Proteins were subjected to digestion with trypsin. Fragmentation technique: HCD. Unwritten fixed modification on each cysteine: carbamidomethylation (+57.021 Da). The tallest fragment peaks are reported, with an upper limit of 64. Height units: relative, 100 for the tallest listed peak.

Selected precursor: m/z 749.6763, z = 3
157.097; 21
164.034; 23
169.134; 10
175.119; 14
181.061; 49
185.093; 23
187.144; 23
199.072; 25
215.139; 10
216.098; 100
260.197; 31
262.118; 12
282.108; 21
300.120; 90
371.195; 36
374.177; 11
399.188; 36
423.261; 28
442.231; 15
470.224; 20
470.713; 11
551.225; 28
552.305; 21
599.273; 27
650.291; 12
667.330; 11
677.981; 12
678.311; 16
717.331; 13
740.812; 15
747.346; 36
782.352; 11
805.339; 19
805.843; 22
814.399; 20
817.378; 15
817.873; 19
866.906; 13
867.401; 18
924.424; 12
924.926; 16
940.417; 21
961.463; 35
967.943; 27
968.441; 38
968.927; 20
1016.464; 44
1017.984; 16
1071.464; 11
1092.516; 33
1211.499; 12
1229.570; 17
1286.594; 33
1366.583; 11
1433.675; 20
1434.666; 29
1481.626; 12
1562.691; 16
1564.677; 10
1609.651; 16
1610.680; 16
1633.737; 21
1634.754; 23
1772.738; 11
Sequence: SQPSDVAEFGHMFFDEYLK (confident, 99%)
Modified residues: none
Formula: C103H143N23O32S
Calculated monoisotopic mass: 2245.9990 Da
Mass error: +3.6 ppm
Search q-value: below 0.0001
Observed mass: 2246.007 Da
Ions assigned:
157.097; 21 <int PS-CO>
164.034; 23 <unassigned>
169.134; 10 <unassigned>
175.119; 14 <unassigned>
181.061; 49 <unassigned>
185.093; 23 <int PS>
187.144; 23 <unassigned>
199.072; 25 <b_2-NH3>
215.139; 10 <unassigned>
216.098; 100 <b_2>
260.197; 31 <y_2>
262.118; 12 <unassigned>
282.108; 21 <int PSD-H2O>
300.120; 90 <int PSD>
371.195; 36 <unassigned>
374.177; 11 <unassigned>
399.188; 36 <y_6-NH3++>
423.261; 28 <y_3>
442.231; 15 <unassigned>
470.224; 20 <int PSDVA>
470.713; 11 <unassigned>
551.225; 28 <unassigned>
552.305; 21 <y_4>
599.273; 27 <int PSDVAE>
650.291; 12 <unassigned>
667.330; 11 <y_5>
677.981; 12 <y_17+++>
678.311; 16 <y_17+++ isotope>
717.331; 13 <y_11++>
740.812; 15 <unassigned>
747.346; 36 <unassigned>
782.352; 11 <unassigned>
805.339; 19 <unassigned>
805.843; 22 <unassigned>
814.399; 20 <y_6>
817.378; 15 <y_13++>
817.873; 19 <y_13++ isotope>
866.906; 13 <y_14++>
867.401; 18 <y_14++ isotope>
924.424; 12 <y_15++>
924.926; 16 <y_15++ isotope>
940.417; 21 <unassigned>
961.463; 35 <y_7>
967.943; 27 <y_16++>
968.441; 38 <y_16++ isotope>
968.927; 20 <unassigned>
1016.464; 44 <y_17++>
1017.984; 16 <unassigned>
1071.464; 11 <unassigned>
1092.516; 33 <y_8>
1211.499; 12 <unassigned>
1229.570; 17 <y_9>
1286.594; 33 <y_10>
1366.583; 11 <unassigned>
1433.675; 20 <y_11>
1434.666; 29 <y_11 isotope>
1481.626; 12 <unassigned>
1562.691; 16 <y_12>
1564.677; 10 <unassigned>
1609.651; 16 <unassigned>
1610.680; 16 <unassigned>
1633.737; 21 <y_13>
1634.754; 23 <y_13 isotope>
1772.738; 11 <unassigned>